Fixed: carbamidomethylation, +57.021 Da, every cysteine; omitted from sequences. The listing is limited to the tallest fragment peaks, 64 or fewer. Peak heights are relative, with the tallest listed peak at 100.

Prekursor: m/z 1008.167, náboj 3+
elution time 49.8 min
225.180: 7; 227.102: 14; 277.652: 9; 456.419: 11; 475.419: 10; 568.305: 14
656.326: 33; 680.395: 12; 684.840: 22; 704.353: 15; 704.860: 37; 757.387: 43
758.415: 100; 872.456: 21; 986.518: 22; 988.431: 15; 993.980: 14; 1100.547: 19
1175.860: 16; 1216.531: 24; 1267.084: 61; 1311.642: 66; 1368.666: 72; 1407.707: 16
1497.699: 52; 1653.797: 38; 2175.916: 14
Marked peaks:
y7 758.415
y13 1368.666
y12 1311.642
y14 1497.699
b8 757.387
b14-NH3^2 704.860
y12^2 656.326
y9 986.518
y13^2 684.840
y8 872.456
y10 1100.547
b14-H2O 1407.707
b14-H2O^2 704.353
PE internal 227.102
Possible sequences: {"SPGSNSKVPEIEVTVEGPNNNNPQTSAVR at M+1": 0.90}
Elemental formula: C125H205N39O48
Monoisotopic mass: 3020.4799 Da
Intensity explained: 68%
Protein match: General transcription factor II-I (GTF2I, P78347)
Measured neutral mass: 3021.479 Da (M+1 peak)
Residues whose order the peaks leave open: S1-V8, P9-V15, P18-N19, P23-R29

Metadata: Derived from Homo sapiens. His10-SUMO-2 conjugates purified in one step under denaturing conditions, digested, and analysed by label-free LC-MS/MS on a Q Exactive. Sample details: strain: U2OS; treatment: hydroxyurea; time: 24 h; extract: His10-SUMO-2 conjugate purification (denaturing). Protease used: trypsin. The spectra were recorded with HCD fragmentation.